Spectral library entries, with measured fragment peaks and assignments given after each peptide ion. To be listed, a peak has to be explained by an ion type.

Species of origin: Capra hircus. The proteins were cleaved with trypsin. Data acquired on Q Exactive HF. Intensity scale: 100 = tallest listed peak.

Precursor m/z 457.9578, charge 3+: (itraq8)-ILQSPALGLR
101.071 30 (Imm-Q)
158.092 9 (y1-17)
169.097 17 (int(PA))
175.119 29 (y1)
185.093 5 (int(SP))
242.151 9 (int(LQ))
256.130 6 (int(SPA))
271.176 4 (y2-17)
282.182 5 (int(PAL))
313.701 10 (y6^2)
328.199 7 (y3-17)
339.204 5 (int(PALG))
345.225 14 (y3)
390.297 14 (a1)
418.293 100 (b1)
441.282 5 (y4-17)
503.380 4 (a2)
529.346 29 (y5)
531.375 29 (b2)
609.371 5 (y6-17)
626.398 46 (y6)
659.433 6 (b3)
713.432 20 (y7)
824.464 6 (y8-17)
841.488 6 (y8)
Probability: 99%

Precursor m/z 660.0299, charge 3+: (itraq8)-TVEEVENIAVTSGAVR
102.055 38 (Imm-E)
175.119 32 (y1)
183.113 10 (int(VT-18))
201.124 10 (int(VT))
216.098 8 (int(SGA))
226.083 15 (int(EN-18))
229.119 12 (int(VE))
244.093 12 (int(EN))
305.210 17 (whole tag)
402.246 15 (y4)
406.256 18 (b1)
489.279 25 (y5)
505.324 28 (b2)
590.327 45 (y6)
634.366 50 (b3)
689.396 49 (y7)
735.422 8 (a4)
760.431 91 (y8)
763.410 100 (b4)
862.476 35 (b5)
873.520 10 (y9)
987.557 10 (y10)
991.520 31 (b6)
1105.566 35 (b7)
Probability: 99%